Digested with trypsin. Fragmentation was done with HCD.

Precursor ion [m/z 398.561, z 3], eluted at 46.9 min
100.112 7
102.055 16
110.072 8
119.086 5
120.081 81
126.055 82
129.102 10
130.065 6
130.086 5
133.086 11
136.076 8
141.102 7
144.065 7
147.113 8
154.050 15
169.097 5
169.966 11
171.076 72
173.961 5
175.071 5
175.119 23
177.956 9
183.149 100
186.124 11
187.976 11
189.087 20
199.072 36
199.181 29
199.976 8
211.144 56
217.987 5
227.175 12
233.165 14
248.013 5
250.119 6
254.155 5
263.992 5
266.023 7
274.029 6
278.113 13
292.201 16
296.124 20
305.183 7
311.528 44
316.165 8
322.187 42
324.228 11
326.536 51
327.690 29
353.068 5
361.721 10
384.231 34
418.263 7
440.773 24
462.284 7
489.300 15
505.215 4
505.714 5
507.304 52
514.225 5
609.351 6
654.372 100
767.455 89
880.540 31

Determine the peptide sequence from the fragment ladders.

Precursor record: m/z 398.561 | charge 3+ | neutral mass 1192.661 Da.

y ladder (C-terminus first), start = water + proton (19.018):
y1 175.119: +156.101 = R
y2 322.187: +147.068 = F
y3 507.304: +185.117 = K(+57.02)
y4 654.372: +147.068 = F
y5 767.455: +113.083 = L/I
y6 880.540: +113.085 = L/I
From: last y ion; to: whole peptide (MH+); difference: 313.13 = residues left unassigned

So far the sequence reads [313.13]LLFK[+57.0215]FR, with masses in place of the unread parts. Mass does not tell L from I, so L stands for either.

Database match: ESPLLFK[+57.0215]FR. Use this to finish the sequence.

ESP weighs 313.127, for the gap of 313.13.
The whole peptide comes to 1192.660 Da, against 1192.661 measured.

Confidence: 90%
Ion assignments: int(PL-CO) at 183.149 | y4 at 654.372 | y5 at 767.455 | immonium F at 120.081 | int(PL) at 211.144 | y3 at 507.304 | y7^3 at 326.536 | y2 at 322.187 | b2-H2O at 199.072 | y5^2 at 384.231 | y6 at 880.540 | int(LL-CO) at 199.181 | y4^2 at 327.690 | y6^2 at 440.773 | y1 at 175.119 | a2 at 189.087 | b3-H2O at 296.124 | a1 at 102.055 | y7^2 at 489.300 | int(LL) at 227.175 | int(PLL) at 324.228 | y3^2 at 254.155